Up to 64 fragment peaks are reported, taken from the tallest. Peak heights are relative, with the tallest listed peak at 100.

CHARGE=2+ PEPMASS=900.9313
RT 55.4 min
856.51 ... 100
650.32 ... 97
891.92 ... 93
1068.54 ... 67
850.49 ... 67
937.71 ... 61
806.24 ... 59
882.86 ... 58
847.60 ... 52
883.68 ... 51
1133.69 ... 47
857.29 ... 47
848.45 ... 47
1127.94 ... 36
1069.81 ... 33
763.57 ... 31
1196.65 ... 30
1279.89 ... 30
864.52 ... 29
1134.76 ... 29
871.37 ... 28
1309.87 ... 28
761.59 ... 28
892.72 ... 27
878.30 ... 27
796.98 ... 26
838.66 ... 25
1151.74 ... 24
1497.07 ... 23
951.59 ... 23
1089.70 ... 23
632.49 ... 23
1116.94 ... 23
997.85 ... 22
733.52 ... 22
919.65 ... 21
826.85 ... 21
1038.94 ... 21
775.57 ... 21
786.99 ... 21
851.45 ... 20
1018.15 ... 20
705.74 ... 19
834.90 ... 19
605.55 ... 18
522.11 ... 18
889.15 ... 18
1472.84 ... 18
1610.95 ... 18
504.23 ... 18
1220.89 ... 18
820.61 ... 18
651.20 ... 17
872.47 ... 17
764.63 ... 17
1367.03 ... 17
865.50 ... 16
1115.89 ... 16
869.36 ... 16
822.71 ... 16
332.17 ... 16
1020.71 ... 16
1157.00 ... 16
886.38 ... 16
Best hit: NTLYLQMSSLKSEDTA (confidence 0.99)
Modifications: none | Bonds covered: 11 of 15 | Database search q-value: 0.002 | Precursor neutral mass: 1799.848 Da | Specificity: one end was not made by the enzyme | Stretches of unproven order: N1-L3, S12-D14
Matched peaks:
| m/z | ion |
|---|---|
| 856.51 | b(15)^2 |
| 650.32 | y(6) |
| 891.92 | precursor-H2O^2 |
| 1068.54 | y(10) |
| 850.49 | y(8) |
| 937.71 | y(9) |
| 806.24 | b(14)^2 |
| 847.60 | b(7)-NH3 or b(15)-H2O^2 |
| 1133.69 | b(10)-H2O |
| 763.57 | y(7) |
| 1196.65 | y(11) |
| 1279.89 | b(11) |
| 864.52 | b(7) |
| 1134.76 | b(10)-H2O 13C |
| 1309.87 | y(12) |
| 1151.74 | b(10) |
| 951.59 | b(8) |
| 733.52 | b(6) |
| 851.45 | y(8) 13C |
| 605.55 | b(5) |
| 522.11 | y(5) |
| 1472.84 | y(13) |
| 1610.95 | b(14) |
| 504.23 | y(5)-H2O |
| 651.20 | y(6) 13C |
| 764.63 | y(7) 13C |
| 865.50 | b(7) 13C |
| 1020.71 | b(9)-H2O |

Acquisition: The sample material stems from Homo sapiens. Protease for the digest: trypsin. Instrument used: LTQ Orbitrap Velos. Fragmentation used: CID. Fragment tolerance: 0.5 m/z.